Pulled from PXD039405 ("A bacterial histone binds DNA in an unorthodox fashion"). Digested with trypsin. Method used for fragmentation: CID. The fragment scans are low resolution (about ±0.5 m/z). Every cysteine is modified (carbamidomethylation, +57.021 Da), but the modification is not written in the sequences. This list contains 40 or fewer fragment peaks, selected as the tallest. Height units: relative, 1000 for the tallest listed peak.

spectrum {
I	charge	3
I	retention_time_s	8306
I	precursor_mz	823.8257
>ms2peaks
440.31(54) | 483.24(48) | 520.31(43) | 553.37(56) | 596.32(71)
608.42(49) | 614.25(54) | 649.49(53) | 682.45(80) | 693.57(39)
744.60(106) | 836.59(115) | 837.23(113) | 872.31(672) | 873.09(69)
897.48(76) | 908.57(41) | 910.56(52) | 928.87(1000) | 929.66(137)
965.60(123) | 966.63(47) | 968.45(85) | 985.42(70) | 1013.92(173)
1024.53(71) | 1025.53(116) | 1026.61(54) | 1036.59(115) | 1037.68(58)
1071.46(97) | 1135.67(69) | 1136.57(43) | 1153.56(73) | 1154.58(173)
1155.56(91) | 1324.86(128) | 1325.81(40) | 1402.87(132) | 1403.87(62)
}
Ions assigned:
- 440.31: y3
- 553.37: y4
- 596.32: b6-H2O
- 614.25: b6
- 682.45: y5
- 836.59: y16++
- 872.31: y17++
- 897.48: b9
- 908.57: y7
- 928.87: y18++
- 965.60: y8
- 966.63: y8 isotope
- 968.45: b10
- 1013.92: y20++
- 1036.59: y9
- 1037.68: y9 isotope
- 1071.46: y21++
- 1135.67: y10
- 1136.57: y10 isotope
- 1402.87: y13
- 1403.87: y13 isotope
Possible identities:
#1 LSKDGILAVAVPGLVAGLLEIHQR, 99%
Monoisotopic mass: 2468.4479 Da
Cleavages seen: 15 of 23
From protein: Glutathione hydrolase proenzyme (B9G79_02105, A0A1Z3N4N8)
Location: 135-158
Taxon: Bdellovibrio bacteriovorus
Measured neutral mass: 2468.455 Da